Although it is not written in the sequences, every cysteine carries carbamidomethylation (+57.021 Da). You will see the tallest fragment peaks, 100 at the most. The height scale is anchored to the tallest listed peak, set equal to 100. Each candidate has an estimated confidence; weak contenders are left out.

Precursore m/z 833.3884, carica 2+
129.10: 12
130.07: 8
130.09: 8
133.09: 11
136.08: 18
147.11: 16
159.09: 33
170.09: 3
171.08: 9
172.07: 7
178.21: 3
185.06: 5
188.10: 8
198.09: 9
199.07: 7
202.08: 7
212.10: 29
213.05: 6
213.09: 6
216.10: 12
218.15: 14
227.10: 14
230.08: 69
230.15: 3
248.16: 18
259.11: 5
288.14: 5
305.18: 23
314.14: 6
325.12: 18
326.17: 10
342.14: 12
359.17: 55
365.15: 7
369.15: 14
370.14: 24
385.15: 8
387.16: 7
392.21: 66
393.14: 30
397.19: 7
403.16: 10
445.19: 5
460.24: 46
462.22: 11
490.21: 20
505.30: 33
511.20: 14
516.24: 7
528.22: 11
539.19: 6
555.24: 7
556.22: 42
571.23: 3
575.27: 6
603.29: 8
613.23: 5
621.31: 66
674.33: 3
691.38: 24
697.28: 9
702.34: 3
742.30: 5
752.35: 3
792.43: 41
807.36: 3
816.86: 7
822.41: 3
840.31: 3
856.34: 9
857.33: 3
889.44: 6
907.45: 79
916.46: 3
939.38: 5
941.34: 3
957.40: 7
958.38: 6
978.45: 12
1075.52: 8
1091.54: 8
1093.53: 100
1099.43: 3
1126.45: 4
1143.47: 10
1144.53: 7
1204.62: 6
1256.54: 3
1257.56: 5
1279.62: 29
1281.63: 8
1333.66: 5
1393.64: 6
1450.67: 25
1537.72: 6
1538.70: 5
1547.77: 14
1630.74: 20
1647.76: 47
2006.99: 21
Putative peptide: QSGNWWDTWISSAK
Match confidence: very strong
PTMs: none
Molecular formula: C76H104N20O23
Theoretical neutral mass: 1664.7583 Da
Backbone bonds with an ion: 12 of 13
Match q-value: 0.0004
Order not shown by the fragments: Q1-S2
Ion assignments:
| m/z | ion |
|---|---|
| 1093.53 | y9+ |
| 907.45 | y8+ |
| 392.21 | y4+ |
| 556.22 | b5-NH3+ |
| 792.43 | y7+ |
| 159.09 | imm. W |
| 505.30 | y5+ |
| 1279.62 | y10+ |
| 1450.67 | y12+ |
| 370.14 | b4-NH3+ |
| 691.38 | y6+ |
| 305.18 | y3+ |
| 147.11 | y1+ |
| 218.15 | y2+ |
| 369.15 | b4-H2O+ |
| 216.10 | b2+ |
| 129.10 | y1-H2O+ |
| 403.16 | int(WDT) |
| 1143.47 | b9-H2O+ |
| 198.09 | b2-H2O+ |
| 856.34 | b7-H2O+ |
| 1075.52 | y9-H2O+ |
| 385.15 | int(WDT-H2O) |
| 188.10 | a2+ |
| 130.09 | y1-NH3+ |
| 555.24 | b5-H2O+ |
| 516.24 | int(DTWI) |
| 172.07 | int(GN) |
| 199.07 | b2-NH3+ |
| 387.16 | b4+ |
| 1393.64 | y11+ |
| 889.44 | y8-H2O+ |
| 445.19 | int(SGNW) |
| 288.14 | int(TW) |
| 259.11 | int(SGN) |
| 1257.56 | b10-H2O+ 13C |
| 1256.54 | b10-H2O+ |

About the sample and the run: Organisms in this study: Spodoptera frugiperda and Trichoplusia ni. Sample conditions: strain: High Five; material: cells; extract: tryptic peptides, high pH reversed-phase prefractionated; method: MaxQuant Andromeda peak list, HCD FTMS. Protein cleavage by trypsin. Fragment m/z values are singly charged equivalents where a charge could be assigned, and as recorded otherwise.